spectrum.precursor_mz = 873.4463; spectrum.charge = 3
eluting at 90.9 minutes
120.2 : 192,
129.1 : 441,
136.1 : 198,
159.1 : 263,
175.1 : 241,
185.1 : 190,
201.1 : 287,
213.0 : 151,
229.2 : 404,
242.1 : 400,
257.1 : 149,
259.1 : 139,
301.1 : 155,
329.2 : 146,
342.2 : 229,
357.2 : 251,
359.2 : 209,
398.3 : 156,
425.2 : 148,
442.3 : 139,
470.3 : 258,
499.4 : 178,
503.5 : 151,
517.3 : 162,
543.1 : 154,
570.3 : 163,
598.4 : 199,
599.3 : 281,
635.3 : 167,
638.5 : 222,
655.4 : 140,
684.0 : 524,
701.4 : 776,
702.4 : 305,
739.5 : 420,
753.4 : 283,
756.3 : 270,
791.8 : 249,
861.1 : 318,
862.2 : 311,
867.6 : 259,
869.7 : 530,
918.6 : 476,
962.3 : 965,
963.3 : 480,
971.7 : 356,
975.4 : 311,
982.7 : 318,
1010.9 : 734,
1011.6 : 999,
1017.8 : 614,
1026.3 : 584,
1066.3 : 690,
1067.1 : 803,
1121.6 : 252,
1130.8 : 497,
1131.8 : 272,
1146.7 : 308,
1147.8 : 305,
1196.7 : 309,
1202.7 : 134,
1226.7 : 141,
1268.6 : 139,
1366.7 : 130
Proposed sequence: LDLQQGQDLLQGLSKLS(ph)PSTSGPR
Estimated confidence: probable, 95%
Next best: none
Formula: C108H185N32O41P | Theoretical neutral mass: 2617.3113 Da | Error: +2.2 ppm | Explained intensity: 44% | Cleavages seen: 13 of 23 | Source protein: Putative helicase MOV-10 (Mov10, P23249) | Position in protein: 954-977 | Species: Mus musculus | Observed mass: 2617.317 Da | Order not fixed by the main ion series: L1-D2, L9-Q11, G12-L13, S14-S17, P18-S19, T20-S21, G22-P23
Peak identities:
- y1, 175.1
- y3, 329.2
- y5, 517.3
- y5++, 259.1
- y7, 701.4
- y11, 1196.7
- y13, 1366.7
- y13++, 684.0
- y16++, 861.1
- y17++, 918.6
- y18++, 982.7
- y19++, 1010.9
- b2, 229.2
- b3, 342.2
- b4, 470.3
- b5, 598.4
- y4-H2O, 398.3
- y17-H3PO4++, 869.7
- y19-H3PO4++, 962.3
- y20-H3PO4++, 1026.3
- y22-H3PO4++, 1146.7
- b6-NH3, 638.5
- a2, 201.1
- y9-H3PO4++ or a4, 442.3
- y5-H2O or y14+++, 499.4
- y7 iso1, 702.4

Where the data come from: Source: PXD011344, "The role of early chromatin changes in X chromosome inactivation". The sample material stems from Mus musculus. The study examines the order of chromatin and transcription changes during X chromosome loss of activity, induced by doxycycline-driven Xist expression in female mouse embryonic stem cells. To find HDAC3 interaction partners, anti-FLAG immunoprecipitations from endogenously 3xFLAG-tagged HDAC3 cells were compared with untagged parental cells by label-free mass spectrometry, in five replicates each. The sample: strain: TX1072 female embryonic stem cell line or derived clone; material: embryonic stem cell nuclear extract; extract: anti-FLAG immunoprecipitation, on-bead digest. The enzyme used for digestion was trypsin. For these measurements the instrument was Orbitrap Fusion and fragmentation was done by HCD. Fragment masses are of low resolution, good to about 0.5 m/z.